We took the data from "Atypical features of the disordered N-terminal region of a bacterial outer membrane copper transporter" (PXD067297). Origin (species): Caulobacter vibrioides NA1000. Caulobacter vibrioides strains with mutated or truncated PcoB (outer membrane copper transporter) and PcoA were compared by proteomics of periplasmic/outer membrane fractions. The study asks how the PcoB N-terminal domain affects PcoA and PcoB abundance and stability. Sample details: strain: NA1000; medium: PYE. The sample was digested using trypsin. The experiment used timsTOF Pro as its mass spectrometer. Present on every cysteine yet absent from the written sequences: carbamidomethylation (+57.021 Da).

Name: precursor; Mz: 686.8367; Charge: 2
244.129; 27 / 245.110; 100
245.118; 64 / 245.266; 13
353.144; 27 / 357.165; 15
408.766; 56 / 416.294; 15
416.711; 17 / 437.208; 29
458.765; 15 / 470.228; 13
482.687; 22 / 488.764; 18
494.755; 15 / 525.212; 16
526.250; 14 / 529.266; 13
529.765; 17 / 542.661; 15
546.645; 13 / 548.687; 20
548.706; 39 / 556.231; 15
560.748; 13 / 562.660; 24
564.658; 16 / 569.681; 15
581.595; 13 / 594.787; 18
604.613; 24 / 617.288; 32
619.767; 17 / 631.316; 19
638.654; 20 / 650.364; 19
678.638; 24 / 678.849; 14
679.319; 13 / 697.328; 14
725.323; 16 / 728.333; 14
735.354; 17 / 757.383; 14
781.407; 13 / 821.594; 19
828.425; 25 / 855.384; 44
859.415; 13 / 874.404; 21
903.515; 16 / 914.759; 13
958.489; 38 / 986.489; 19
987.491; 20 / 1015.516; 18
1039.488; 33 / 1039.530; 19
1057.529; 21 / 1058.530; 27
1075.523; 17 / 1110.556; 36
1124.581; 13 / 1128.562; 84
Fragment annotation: 245.11: y_2; 617.29: b_7; 986.49: b_10; 1057.53: b_11; 1128.56: b_12; 1110.56: b_12-H2O; 958.49: a_10; 987.49: b_10 iso1; 1058.53: b_11 iso1
Putative IDs: {"AGATTNTQQLAAPE": 0.65}
Measured neutral mass: 1371.659 Da